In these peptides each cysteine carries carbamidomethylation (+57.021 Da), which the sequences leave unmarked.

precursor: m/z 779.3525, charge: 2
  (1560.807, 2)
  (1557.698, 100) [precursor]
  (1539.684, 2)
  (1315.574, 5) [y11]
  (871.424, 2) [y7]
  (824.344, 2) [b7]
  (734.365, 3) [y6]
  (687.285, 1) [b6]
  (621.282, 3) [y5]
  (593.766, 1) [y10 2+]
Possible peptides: {"LEEDAEHISETER": 0.90}
PTMs: none | Calculated mass: 1556.6954 Da | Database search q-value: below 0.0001

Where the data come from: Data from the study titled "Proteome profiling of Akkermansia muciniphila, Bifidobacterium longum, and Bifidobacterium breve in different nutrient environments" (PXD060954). The sample comes from Akkermansia muciniphila ATCC BAA-835. Sample conditions: strain: ATCC BAA-835; treatment: monoculture; medium: BHI base medium; material: cell pellet; time: 24 h. The digestion used trypsin. Mass spectrometer: timsTOF Pro.